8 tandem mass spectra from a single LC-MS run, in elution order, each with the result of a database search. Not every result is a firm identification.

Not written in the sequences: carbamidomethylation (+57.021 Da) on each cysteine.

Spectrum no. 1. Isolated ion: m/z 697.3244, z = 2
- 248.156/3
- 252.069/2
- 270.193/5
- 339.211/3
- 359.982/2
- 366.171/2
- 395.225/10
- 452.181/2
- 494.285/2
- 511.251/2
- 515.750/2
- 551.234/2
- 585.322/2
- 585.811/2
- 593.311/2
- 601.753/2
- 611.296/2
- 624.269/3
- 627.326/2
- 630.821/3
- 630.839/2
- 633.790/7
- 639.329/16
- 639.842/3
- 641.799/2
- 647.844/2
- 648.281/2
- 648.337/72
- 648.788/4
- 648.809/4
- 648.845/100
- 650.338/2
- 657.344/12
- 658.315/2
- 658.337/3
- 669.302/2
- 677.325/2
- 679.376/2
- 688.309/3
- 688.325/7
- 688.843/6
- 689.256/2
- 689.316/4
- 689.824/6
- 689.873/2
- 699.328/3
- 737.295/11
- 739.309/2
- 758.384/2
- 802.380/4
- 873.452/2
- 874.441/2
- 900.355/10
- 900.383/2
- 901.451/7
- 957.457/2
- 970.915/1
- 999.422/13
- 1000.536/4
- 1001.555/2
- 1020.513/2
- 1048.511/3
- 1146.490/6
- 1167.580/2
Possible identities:
  RLS(ph)GNEYVFTK (almost certain, 99%)
Identified fragments:
- 248.156/3 <y2>
- 252.069/2 <none>
- 270.193/5 <b2>
- 339.211/3 <b3-H3PO4>
- 359.982/2 <none>
- 366.171/2 <none>
- 395.225/10 <y3>
- 452.181/2 <none>
- 494.285/2 <y4>
- 511.251/2 <internal YVFT>
- 515.750/2 <none>
- 551.234/2 <none>
- 585.322/2 <none>
- 585.811/2 <none>
- 593.311/2 <none>
- 601.753/2 <none>
- 611.296/2 <none>
- 624.269/3 <b10++>
- 627.326/2 <none>
- 630.821/3 <none>
- 630.839/2 <none>
- 633.790/7 <none>
- 639.329/16 <b6-H3PO4>
- 639.842/3 <none>
- 641.799/2 <none>
- 647.844/2 <none>
- 648.281/2 <none>
- 648.337/72 <prec-H3PO4++>
- 648.788/4 <none>
- 648.809/4 <none>
- 648.845/100 <prec-H3PO4++ M+1>
- 650.338/2 <none>
- 657.344/12 <y5>
- 658.315/2 <none>
- 658.337/3 <none>
- 669.302/2 <none>
- 677.325/2 <none>
- 679.376/2 <none>
- 688.309/3 <none>
- 688.325/7 <prec-H2O++>
- 688.843/6 <none>
- 689.256/2 <none>
- 689.316/4 <none>
- 689.824/6 <none>
- 689.873/2 <none>
- 699.328/3 <none>
- 737.295/11 <b6>
- 739.309/2 <none>
- 758.384/2 <none>
- 802.380/4 <b7-H3PO4>
- 873.452/2 <none>
- 874.441/2 <none>
- 900.355/10 <b7>
- 900.383/2 <none>
- 901.451/7 <b8-H3PO4>
- 957.457/2 <y8>
- 970.915/1 <none>
- 999.422/13 <b8>
- 1000.536/4 <none>
- 1001.555/2 <none>
- 1020.513/2 <none>
- 1048.511/3 <b9-H3PO4>
- 1146.490/6 <b9>
- 1167.580/2 <none>

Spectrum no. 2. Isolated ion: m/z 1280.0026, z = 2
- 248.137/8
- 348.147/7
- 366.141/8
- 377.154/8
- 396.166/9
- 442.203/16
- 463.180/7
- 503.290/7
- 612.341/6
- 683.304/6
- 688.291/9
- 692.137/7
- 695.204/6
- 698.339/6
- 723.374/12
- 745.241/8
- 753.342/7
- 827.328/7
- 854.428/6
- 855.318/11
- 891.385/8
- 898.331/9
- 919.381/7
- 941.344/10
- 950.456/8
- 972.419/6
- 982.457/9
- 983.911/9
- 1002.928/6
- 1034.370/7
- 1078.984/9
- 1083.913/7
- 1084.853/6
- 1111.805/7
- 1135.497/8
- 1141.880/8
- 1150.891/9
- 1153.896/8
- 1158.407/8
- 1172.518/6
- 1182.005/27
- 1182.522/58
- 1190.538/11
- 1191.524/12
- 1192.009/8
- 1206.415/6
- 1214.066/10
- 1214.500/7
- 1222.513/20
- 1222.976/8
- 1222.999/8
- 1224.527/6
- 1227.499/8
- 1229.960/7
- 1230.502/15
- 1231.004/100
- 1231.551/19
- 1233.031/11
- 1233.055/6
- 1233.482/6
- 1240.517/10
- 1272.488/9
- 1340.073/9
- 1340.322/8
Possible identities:
  S(ph)RSESDLS(ph)QPESDEEGYALSGR (less likely, 20%)
  S(ph)RSESDLSQPES(ph)DEEGYALSGR (less likely, 15%)
  S(ph)RSES(ph)DLSQPESDEEGYALSGR (less likely, 5%)
  SRS(ph)ESDLS(ph)QPESDEEGYALSGR (less likely, 5%)
Localization is not certain.
Identified fragments, assuming the first:
- 248.137/8 <none>
- 348.147/7 <none>
- 366.141/8 <none>
- 377.154/8 <none>
- 396.166/9 <none>
- 442.203/16 <b4-H3PO4>
- 463.180/7 <none>
- 503.290/7 <y5>
- 612.341/6 <none>
- 683.304/6 <none>
- 688.291/9 <none>
- 692.137/7 <none>
- 695.204/6 <none>
- 698.339/6 <none>
- 723.374/12 <y7>
- 745.241/8 <none>
- 753.342/7 <none>
- 827.328/7 <a7>
- 854.428/6 <none>
- 855.318/11 <b7>
- 891.385/8 <none>
- 898.331/9 <b16-H3PO4++>
- 919.381/7 <none>
- 941.344/10 <none>
- 950.456/8 <none>
- 972.419/6 <none>
- 982.457/9 <none>
- 983.911/9 <none>
- 1002.928/6 <none>
- 1034.370/7 <none>
- 1078.984/9 <none>
- 1083.913/7 <none>
- 1084.853/6 <none>
- 1111.805/7 <none>
- 1135.497/8 <none>
- 1141.880/8 <none>
- 1150.891/9 <none>
- 1153.896/8 <none>
- 1158.407/8 <none>
- 1172.518/6 <none>
- 1182.005/27 <none>
- 1182.522/58 <none>
- 1190.538/11 <none>
- 1191.524/12 <none>
- 1192.009/8 <none>
- 1206.415/6 <none>
- 1214.066/10 <none>
- 1214.500/7 <none>
- 1222.513/20 <none>
- 1222.976/8 <none>
- 1222.999/8 <none>
- 1224.527/6 <none>
- 1227.499/8 <none>
- 1229.960/7 <none>
- 1230.502/15 <none>
- 1231.004/100 <prec-H3PO4++>
- 1231.551/19 <none>
- 1233.031/11 <none>
- 1233.055/6 <none>
- 1233.482/6 <none>
- 1240.517/10 <none>
- 1272.488/9 <none>
- 1340.073/9 <none>
- 1340.322/8 <none>

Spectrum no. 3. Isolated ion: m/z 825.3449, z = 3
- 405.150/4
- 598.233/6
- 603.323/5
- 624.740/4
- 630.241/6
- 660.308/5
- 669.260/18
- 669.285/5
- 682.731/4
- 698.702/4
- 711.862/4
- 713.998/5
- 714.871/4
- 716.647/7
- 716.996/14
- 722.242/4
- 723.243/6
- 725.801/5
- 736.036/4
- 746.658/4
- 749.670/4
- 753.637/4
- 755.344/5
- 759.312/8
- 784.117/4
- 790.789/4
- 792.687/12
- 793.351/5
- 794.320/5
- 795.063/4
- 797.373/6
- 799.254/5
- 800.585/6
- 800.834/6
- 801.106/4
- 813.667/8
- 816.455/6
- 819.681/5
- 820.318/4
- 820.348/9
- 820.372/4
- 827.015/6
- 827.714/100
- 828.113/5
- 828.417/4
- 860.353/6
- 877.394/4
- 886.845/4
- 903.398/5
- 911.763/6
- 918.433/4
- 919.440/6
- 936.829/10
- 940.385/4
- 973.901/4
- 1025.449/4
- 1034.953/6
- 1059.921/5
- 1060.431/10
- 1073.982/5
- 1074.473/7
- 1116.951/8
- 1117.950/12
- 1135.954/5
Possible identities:
  LQNGDLDHMIPQHCS(ph)SELDGK (about even, 55%)
  LQNGDLDHMIPQHCSS(ph)ELDGK (less likely, 35%)
Localization is not certain.
Identified fragments, assuming the first:
- 405.150/4 <none>
- 598.233/6 <none>
- 603.323/5 <none>
- 624.740/4 <none>
- 630.241/6 <none>
- 660.308/5 <none>
- 669.260/18 <y11++>
- 669.285/5 <none>
- 682.731/4 <none>
- 698.702/4 <none>
- 711.862/4 <none>
- 713.998/5 <none>
- 714.871/4 <none>
- 716.647/7 <none>
- 716.996/14 <none>
- 722.242/4 <none>
- 723.243/6 <none>
- 725.801/5 <y12++>
- 736.036/4 <none>
- 746.658/4 <none>
- 749.670/4 <none>
- 753.637/4 <none>
- 755.344/5 <none>
- 759.312/8 <none>
- 784.117/4 <none>
- 790.789/4 <none>
- 792.687/12 <prec-H3PO4+++>
- 793.351/5 <none>
- 794.320/5 <none>
- 795.063/4 <none>
- 797.373/6 <none>
- 799.254/5 <none>
- 800.585/6 <none>
- 800.834/6 <none>
- 801.106/4 <none>
- 813.667/8 <none>
- 816.455/6 <none>
- 819.681/5 <prec-NH3+++>
- 820.318/4 <none>
- 820.348/9 <none>
- 820.372/4 <none>
- 827.015/6 <none>
- 827.714/100 <none>
- 828.113/5 <none>
- 828.417/4 <none>
- 860.353/6 <none>
- 877.394/4 <none>
- 886.845/4 <none>
- 903.398/5 <none>
- 911.763/6 <none>
- 918.433/4 <none>
- 919.440/6 <none>
- 936.829/10 <none>
- 940.385/4 <none>
- 973.901/4 <y16++>
- 1025.449/4 <none>
- 1034.953/6 <none>
- 1059.921/5 <y18++>
- 1060.431/10 <y18++ M+1>
- 1073.982/5 <none>
- 1074.473/7 <none>
- 1116.951/8 <y19++>
- 1117.950/12 <none>
- 1135.954/5 <b19++>

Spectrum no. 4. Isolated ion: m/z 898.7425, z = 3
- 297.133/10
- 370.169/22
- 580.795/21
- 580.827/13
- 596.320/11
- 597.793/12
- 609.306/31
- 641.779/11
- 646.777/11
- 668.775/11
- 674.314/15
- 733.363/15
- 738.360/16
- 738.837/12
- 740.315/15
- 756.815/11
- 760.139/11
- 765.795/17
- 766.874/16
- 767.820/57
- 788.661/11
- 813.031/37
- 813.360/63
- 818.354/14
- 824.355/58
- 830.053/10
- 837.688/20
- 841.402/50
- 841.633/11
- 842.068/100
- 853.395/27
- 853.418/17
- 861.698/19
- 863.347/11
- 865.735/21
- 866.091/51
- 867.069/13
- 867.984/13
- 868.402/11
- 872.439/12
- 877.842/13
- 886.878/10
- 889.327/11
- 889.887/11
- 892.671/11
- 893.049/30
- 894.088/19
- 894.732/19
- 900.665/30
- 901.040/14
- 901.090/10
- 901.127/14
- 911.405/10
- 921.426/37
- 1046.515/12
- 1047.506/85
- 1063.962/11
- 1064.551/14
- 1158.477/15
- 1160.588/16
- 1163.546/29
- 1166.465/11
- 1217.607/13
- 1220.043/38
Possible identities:
  SPGQPS(ph)SLRSDDGLGPPLPPPEEER (less likely, 30%)
  SPGQPSS(ph)LRSDDGLGPPLPPPEEER (less likely, 10%)
  SPGQPSSLRS(ph)DDGLGPPLPPPEEER (less likely, 10%)
  S(ph)PGQPSSLRSDDGLGPPLPPPEEER (less likely, 5%)
Localization is not certain.
Identified fragments, assuming the first:
- 297.133/10 <none>
- 370.169/22 <b4>
- 580.795/21 <y10++>
- 580.827/13 <none>
- 596.320/11 <none>
- 597.793/12 <none>
- 609.306/31 <y11++>
- 641.779/11 <none>
- 646.777/11 <none>
- 668.775/11 <none>
- 674.314/15 <none>
- 733.363/15 <none>
- 738.360/16 <none>
- 738.837/12 <none>
- 740.315/15 <none>
- 756.815/11 <none>
- 760.139/11 <none>
- 765.795/17 <none>
- 766.874/16 <none>
- 767.820/57 <b15++>
- 788.661/11 <none>
- 813.031/37 <none>
- 813.360/63 <none>
- 818.354/14 <none>
- 824.355/58 <none>
- 830.053/10 <none>
- 837.688/20 <none>
- 841.402/50 <none>
- 841.633/11 <none>
- 842.068/100 <none>
- 853.395/27 <y7>
- 853.418/17 <none>
- 861.698/19 <none>
- 863.347/11 <none>
- 865.735/21 <none>
- 866.091/51 <prec-H3PO4+++>
- 867.069/13 <none>
- 867.984/13 <none>
- 868.402/11 <none>
- 872.439/12 <b18-H3PO4++>
- 877.842/13 <none>
- 886.878/10 <none>
- 889.327/11 <none>
- 889.887/11 <none>
- 892.671/11 <none>
- 893.049/30 <none>
- 894.088/19 <none>
- 894.732/19 <none>
- 900.665/30 <none>
- 901.040/14 <none>
- 901.090/10 <none>
- 901.127/14 <none>
- 911.405/10 <none>
- 921.426/37 <b18++>
- 1046.515/12 <y9-NH3>
- 1047.506/85 <none>
- 1063.962/11 <none>
- 1064.551/14 <none>
- 1158.477/15 <none>
- 1160.588/16 <y10>
- 1163.546/29 <none>
- 1166.465/11 <none>
- 1217.607/13 <y11>
- 1220.043/38 <none>

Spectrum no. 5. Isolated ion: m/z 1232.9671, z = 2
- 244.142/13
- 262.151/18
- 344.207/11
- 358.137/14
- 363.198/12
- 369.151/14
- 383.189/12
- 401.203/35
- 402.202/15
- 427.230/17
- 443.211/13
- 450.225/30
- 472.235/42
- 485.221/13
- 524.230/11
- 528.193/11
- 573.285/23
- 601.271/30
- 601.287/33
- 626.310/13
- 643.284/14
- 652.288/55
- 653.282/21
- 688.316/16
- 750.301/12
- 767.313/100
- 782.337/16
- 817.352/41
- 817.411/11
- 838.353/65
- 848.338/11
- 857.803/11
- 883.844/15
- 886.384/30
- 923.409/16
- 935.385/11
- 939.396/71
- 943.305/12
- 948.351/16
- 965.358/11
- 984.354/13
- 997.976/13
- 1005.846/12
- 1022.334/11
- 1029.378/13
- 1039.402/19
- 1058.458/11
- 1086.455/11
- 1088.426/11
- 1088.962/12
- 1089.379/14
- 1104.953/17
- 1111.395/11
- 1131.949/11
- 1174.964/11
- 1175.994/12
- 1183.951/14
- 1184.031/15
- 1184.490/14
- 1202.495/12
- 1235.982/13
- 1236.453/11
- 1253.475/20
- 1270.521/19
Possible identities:
  SALEAESES(ph)LDS(ph)FTADSDSTSR (more likely than not, 80%)
  SALEAES(ph)ESLDS(ph)FTADSDSTSR (less likely, 20%)
Localization is not certain.
Identified fragments, assuming the first:
- 244.142/13 <y2-H2O>
- 262.151/18 <y2>
- 344.207/11 <none>
- 358.137/14 <none>
- 363.198/12 <y3>
- 369.151/14 <none>
- 383.189/12 <b4-H2O>
- 401.203/35 <b4>
- 402.202/15 <none>
- 427.230/17 <none>
- 443.211/13 <internal LEAE>
- 450.225/30 <y4>
- 472.235/42 <b5>
- 485.221/13 <none>
- 524.230/11 <none>
- 528.193/11 <none>
- 573.285/23 <a6>
- 601.271/30 <none>
- 601.287/33 <b6>
- 626.310/13 <none>
- 643.284/14 <none>
- 652.288/55 <y6>
- 653.282/21 <none>
- 688.316/16 <b7>
- 750.301/12 <y7-NH3>
- 767.313/100 <y7>
- 782.337/16 <none>
- 817.352/41 <b8>
- 817.411/11 <none>
- 838.353/65 <y8>
- 848.338/11 <none>
- 857.803/11 <none>
- 883.844/15 <y16-H3PO4++>
- 886.384/30 <b9-H3PO4>
- 923.409/16 <none>
- 935.385/11 <none>
- 939.396/71 <y9>
- 943.305/12 <none>
- 948.351/16 <y17-H3PO4++>
- 965.358/11 <none>
- 984.354/13 <b9>
- 997.976/13 <none>
- 1005.846/12 <none>
- 1022.334/11 <none>
- 1029.378/13 <none>
- 1039.402/19 <none>
- 1058.458/11 <none>
- 1086.455/11 <y10>
- 1088.426/11 <none>
- 1088.962/12 <none>
- 1089.379/14 <none>
- 1104.953/17 <y20-H3PO4++>
- 1111.395/11 <none>
- 1131.949/11 <none>
- 1174.964/11 <none>
- 1175.994/12 <none>
- 1183.951/14 <none>
- 1184.031/15 <none>
- 1184.490/14 <none>
- 1202.495/12 <none>
- 1235.982/13 <none>
- 1236.453/11 <y11-NH3>
- 1253.475/20 <y11>
- 1270.521/19 <y12-H3PO4>

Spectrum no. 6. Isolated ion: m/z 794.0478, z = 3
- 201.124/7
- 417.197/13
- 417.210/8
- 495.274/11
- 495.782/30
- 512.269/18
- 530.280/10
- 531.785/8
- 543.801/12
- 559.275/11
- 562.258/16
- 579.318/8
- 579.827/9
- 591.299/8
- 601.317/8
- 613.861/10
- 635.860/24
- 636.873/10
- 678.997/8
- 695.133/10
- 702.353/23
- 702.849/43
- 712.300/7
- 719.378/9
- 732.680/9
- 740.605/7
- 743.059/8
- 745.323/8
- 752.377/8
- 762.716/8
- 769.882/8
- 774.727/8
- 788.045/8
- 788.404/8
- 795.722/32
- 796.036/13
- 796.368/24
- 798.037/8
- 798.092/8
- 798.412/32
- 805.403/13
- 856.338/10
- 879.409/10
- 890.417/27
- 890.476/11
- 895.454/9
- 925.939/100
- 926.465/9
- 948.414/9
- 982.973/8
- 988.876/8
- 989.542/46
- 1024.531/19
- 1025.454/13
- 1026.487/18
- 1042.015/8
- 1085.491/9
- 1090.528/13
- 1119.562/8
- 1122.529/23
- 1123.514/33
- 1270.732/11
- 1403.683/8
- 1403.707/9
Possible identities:
  SLESLADGGSAS(ph)PIKDQPVMAVK (about even, 55%)
  SLESLADGGS(ph)ASPIKDQPVMAVK (less likely, 5%)
Localization is not certain.
Identified fragments, assuming the first:
- 201.124/7 <b2>
- 417.197/13 <b4>
- 417.210/8 <none>
- 495.274/11 <none>
- 495.782/30 <none>
- 512.269/18 <b5-H2O>
- 530.280/10 <b5>
- 531.785/8 <none>
- 543.801/12 <none>
- 559.275/11 <none>
- 562.258/16 <none>
- 579.318/8 <none>
- 579.827/9 <none>
- 591.299/8 <none>
- 601.317/8 <b6>
- 613.861/10 <none>
- 635.860/24 <none>
- 636.873/10 <none>
- 678.997/8 <none>
- 695.133/10 <none>
- 702.353/23 <none>
- 702.849/43 <none>
- 712.300/7 <none>
- 719.378/9 <none>
- 732.680/9 <none>
- 740.605/7 <none>
- 743.059/8 <none>
- 745.323/8 <none>
- 752.377/8 <none>
- 762.716/8 <none>
- 769.882/8 <none>
- 774.727/8 <none>
- 788.045/8 <prec-H2O+++>
- 788.404/8 <none>
- 795.722/32 <none>
- 796.036/13 <none>
- 796.368/24 <none>
- 798.037/8 <none>
- 798.092/8 <none>
- 798.412/32 <none>
- 805.403/13 <none>
- 856.338/10 <none>
- 879.409/10 <none>
- 890.417/27 <y17++>
- 890.476/11 <none>
- 895.454/9 <none>
- 925.939/100 <y18++>
- 926.465/9 <none>
- 948.414/9 <none>
- 982.973/8 <none>
- 988.876/8 <none>
- 989.542/46 <none>
- 1024.531/19 <none>
- 1025.454/13 <none>
- 1026.487/18 <none>
- 1042.015/8 <none>
- 1085.491/9 <none>
- 1090.528/13 <y21++>
- 1119.562/8 <none>
- 1122.529/23 <none>
- 1123.514/33 <none>
- 1270.732/11 <none>
- 1403.683/8 <none>
- 1403.707/9 <none>

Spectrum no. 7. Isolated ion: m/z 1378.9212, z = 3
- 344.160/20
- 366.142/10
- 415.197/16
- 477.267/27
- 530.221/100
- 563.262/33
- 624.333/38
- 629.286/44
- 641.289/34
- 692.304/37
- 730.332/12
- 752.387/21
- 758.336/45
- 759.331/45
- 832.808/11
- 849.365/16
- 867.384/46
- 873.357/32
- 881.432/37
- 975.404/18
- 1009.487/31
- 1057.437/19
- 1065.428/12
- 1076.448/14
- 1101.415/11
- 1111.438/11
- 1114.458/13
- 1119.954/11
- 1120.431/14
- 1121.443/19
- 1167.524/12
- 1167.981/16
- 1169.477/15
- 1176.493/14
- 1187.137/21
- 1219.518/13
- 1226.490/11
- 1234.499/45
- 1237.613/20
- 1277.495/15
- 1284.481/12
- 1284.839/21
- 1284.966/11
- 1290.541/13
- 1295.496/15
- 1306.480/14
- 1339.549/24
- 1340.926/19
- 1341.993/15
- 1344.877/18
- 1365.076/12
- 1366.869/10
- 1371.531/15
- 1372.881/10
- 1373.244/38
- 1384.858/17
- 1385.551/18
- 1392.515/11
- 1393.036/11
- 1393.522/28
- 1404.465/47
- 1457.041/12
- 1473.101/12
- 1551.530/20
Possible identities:
  EREPEPEPVEANS(ph)EESDSVFSENTEDLQEQFTTQK (less likely, 30%)
  EREPEPEPVEANSEESDS(ph)VFSENTEDLQEQFTTQK (less likely, 20%)
  EREPEPEPVEANSEES(ph)DSVFSENTEDLQEQFTTQK (less likely, 20%)
  EREPEPEPVEANSEESDSVFS(ph)ENTEDLQEQFTTQK (less likely, 15%)
Localization is not certain.
Identified fragments, assuming the first:
- 344.160/20 <none>
- 366.142/10 <none>
- 415.197/16 <b3>
- 477.267/27 <y4>
- 530.221/100 <none>
- 563.262/33 <none>
- 624.333/38 <y5>
- 629.286/44 <none>
- 641.289/34 <b5>
- 692.304/37 <none>
- 730.332/12 <none>
- 752.387/21 <y6>
- 758.336/45 <none>
- 759.331/45 <none>
- 832.808/11 <none>
- 849.365/16 <b7-H2O>
- 867.384/46 <b7>
- 873.357/32 <none>
- 881.432/37 <y7>
- 975.404/18 <none>
- 1009.487/31 <y8>
- 1057.437/19 <none>
- 1065.428/12 <none>
- 1076.448/14 <none>
- 1101.415/11 <none>
- 1111.438/11 <none>
- 1114.458/13 <none>
- 1119.954/11 <none>
- 1120.431/14 <none>
- 1121.443/19 <none>
- 1167.524/12 <none>
- 1167.981/16 <none>
- 1169.477/15 <b20++>
- 1176.493/14 <none>
- 1187.137/21 <none>
- 1219.518/13 <none>
- 1226.490/11 <none>
- 1234.499/45 <none>
- 1237.613/20 <y10>
- 1277.495/15 <b22++>
- 1284.481/12 <none>
- 1284.839/21 <none>
- 1284.966/11 <none>
- 1290.541/13 <none>
- 1295.496/15 <none>
- 1306.480/14 <none>
- 1339.549/24 <none>
- 1340.926/19 <none>
- 1341.993/15 <none>
- 1344.877/18 <none>
- 1365.076/12 <none>
- 1366.869/10 <none>
- 1371.531/15 <none>
- 1372.881/10 <none>
- 1373.244/38 <prec-NH3+++>
- 1384.858/17 <none>
- 1385.551/18 <none>
- 1392.515/11 <none>
- 1393.036/11 <none>
- 1393.522/28 <none>
- 1404.465/47 <none>
- 1457.041/12 <none>
- 1473.101/12 <none>
- 1551.530/20 <none>

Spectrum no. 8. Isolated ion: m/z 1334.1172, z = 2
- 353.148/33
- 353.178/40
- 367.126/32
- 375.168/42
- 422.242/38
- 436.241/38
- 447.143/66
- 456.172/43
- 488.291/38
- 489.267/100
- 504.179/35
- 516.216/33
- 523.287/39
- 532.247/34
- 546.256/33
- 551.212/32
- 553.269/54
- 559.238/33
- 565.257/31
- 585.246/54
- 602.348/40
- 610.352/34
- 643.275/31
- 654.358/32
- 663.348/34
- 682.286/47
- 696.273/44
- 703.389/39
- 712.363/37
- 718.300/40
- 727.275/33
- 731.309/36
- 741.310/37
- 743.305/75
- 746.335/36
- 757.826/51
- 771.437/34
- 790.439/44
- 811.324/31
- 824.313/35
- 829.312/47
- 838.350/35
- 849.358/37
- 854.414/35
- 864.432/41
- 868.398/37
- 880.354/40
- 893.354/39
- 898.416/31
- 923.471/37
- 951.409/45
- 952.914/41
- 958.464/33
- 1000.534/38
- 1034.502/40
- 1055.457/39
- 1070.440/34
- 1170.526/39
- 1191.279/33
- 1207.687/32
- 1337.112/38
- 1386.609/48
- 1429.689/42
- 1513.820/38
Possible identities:
  LEDAESSNPNLQSLLS(ph)TDALPSASK (less likely, 30%)
  LEDAESSNPNLQSLLST(ph)DALPSASK (less likely, 15%)
  LEDAESSNPNLQS(ph)LLSTDALPSASK (less likely, 10%)
Localization is not certain.
Identified fragments, assuming the first:
- 353.148/33 <none>
- 353.178/40 <none>
- 367.126/32 <none>
- 375.168/42 <none>
- 422.242/38 <none>
- 436.241/38 <none>
- 447.143/66 <none>
- 456.172/43 <none>
- 488.291/38 <none>
- 489.267/100 <y5>
- 504.179/35 <none>
- 516.216/33 <none>
- 523.287/39 <none>
- 532.247/34 <none>
- 546.256/33 <none>
- 551.212/32 <none>
- 553.269/54 <none>
- 559.238/33 <none>
- 565.257/31 <none>
- 585.246/54 <none>
- 602.348/40 <y6>
- 610.352/34 <none>
- 643.275/31 <none>
- 654.358/32 <none>
- 663.348/34 <none>
- 682.286/47 <none>
- 696.273/44 <none>
- 703.389/39 <none>
- 712.363/37 <none>
- 718.300/40 <none>
- 727.275/33 <none>
- 731.309/36 <none>
- 741.310/37 <none>
- 743.305/75 <none>
- 746.335/36 <none>
- 757.826/51 <none>
- 771.437/34 <none>
- 790.439/44 <none>
- 811.324/31 <none>
- 824.313/35 <none>
- 829.312/47 <b8-NH3>
- 838.350/35 <none>
- 849.358/37 <none>
- 854.414/35 <y16-NH3++>
- 864.432/41 <none>
- 868.398/37 <none>
- 880.354/40 <none>
- 893.354/39 <none>
- 898.416/31 <none>
- 923.471/37 <none>
- 951.409/45 <none>
- 952.914/41 <none>
- 958.464/33 <none>
- 1000.534/38 <none>
- 1034.502/40 <none>
- 1055.457/39 <none>
- 1070.440/34 <none>
- 1170.526/39 <b11>
- 1191.279/33 <none>
- 1207.687/32 <none>
- 1337.112/38 <none>
- 1386.609/48 <none>
- 1429.689/42 <none>
- 1513.820/38 <none>

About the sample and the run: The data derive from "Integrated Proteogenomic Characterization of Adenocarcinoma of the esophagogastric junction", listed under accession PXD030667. Sample origin: Homo sapiens. Proteins were proteolysed with trypsin. Tandem mass spectra were obtained on autoflex.